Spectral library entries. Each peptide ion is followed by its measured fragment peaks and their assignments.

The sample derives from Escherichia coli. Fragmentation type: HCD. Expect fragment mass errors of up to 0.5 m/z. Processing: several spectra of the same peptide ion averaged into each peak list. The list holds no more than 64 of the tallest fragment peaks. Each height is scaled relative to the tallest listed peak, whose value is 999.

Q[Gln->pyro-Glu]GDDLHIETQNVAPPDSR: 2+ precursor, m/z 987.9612
251.1 = 134
262.1 = 586 y2
263.2 = 70
364.4 = 64
399.0 = 90 b4
571.3 = 999 y5
572.3 = 307 y5 13C
603.4 = 57
621.2 = 217 a6
622.3 = 69
631.4 = 77 b6-H2O
642.4 = 272 y6
643.4 = 147 y6 13C
649.3 = 647 b6
650.3 = 239 b6 13C
732.3 = 131 y13++
733.0 = 171
734.4 = 150 a7
735.3 = 93
741.4 = 128 y7
762.3 = 262 b7
763.2 = 129 b7 13C
770.5 = 65
788.9 = 104 y14++
789.6 = 141
808.4 = 60
855.5 = 258 y8
856.5 = 111 y8 13C
887.1 = 58
891.3 = 196 b8
892.5 = 149
894.7 = 73
927.3 = 55
934.9 = 64
957.2 = 142
966.4 = 76 y9-NH3
975.4 = 61 b9-NH3
979.5 = 389
980.6 = 77
984.5 = 95
992.7 = 56 b9
993.5 = 81
1084.6 = 208 y10
1085.6 = 226
1120.6 = 64 b10
1196.6 = 56 y11-NH3
1197.6 = 55
1213.6 = 486 y11
1214.7 = 368 y11 13C
1215.7 = 108
1217.5 = 54 b11-NH3
1234.7 = 95
1235.7 = 56
1326.8 = 320 y12
1327.6 = 196 y12 13C
1333.7 = 171 b12
1334.7 = 324
1387.7 = 55 b13-NH3
1388.7 = 56 b13-NH3 13C
1404.7 = 239 b13
1405.7 = 396
1406.9 = 75
1463.7 = 68 y13
1714.8 = 86
Probability: 99%

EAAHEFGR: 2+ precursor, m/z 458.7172
201.1 = 129 b2
209.2 = 125
213.2 = 31
215.2 = 55 y2-NH3
226.2 = 31
227.3 = 45
228.3 = 48
232.2 = 100 y2
239.1 = 40
249.2 = 48
254.3 = 28
255.2 = 35
256.2 = 38
267.1 = 77
268.2 = 23
271.1 = 21
280.2 = 21
286.2 = 32
305.4 = 58
323.3 = 999 y5++
324.3 = 21
327.3 = 54
328.2 = 95
329.1 = 21
338.2 = 55
341.2 = 69
358.8 = 369 y6++
362.2 = 40 y3-NH3
363.3 = 202
364.3 = 36
370.2 = 24
376.7 = 40
379.2 = 440 y3
380.2 = 81 y3 13C
381.3 = 41
385.5 = 24
391.2 = 128 b4-H2O
392.1 = 21 b4-H2O 13C
394.3 = 161 y7++
396.3 = 23
409.2 = 50 b4
413.3 = 42
414.2 = 22
423.3 = 29
424.3 = 28
428.5 = 33
440.7 = 86
441.3 = 90
442.2 = 36
449.9 = 541 precursor-H2O++
473.3 = 28
490.3 = 92 y4-H2O
491.2 = 42
492.2 = 54
508.3 = 792 y4
509.3 = 176 y4 13C
520.3 = 93 b5-H2O
628.3 = 32 y5-NH3
645.4 = 369 y5
646.4 = 95 y5 13C
716.4 = 287 y6
717.4 = 74 y6 13C
724.3 = 21 b7-H2O
787.4 = 44 y7
Probability: 99%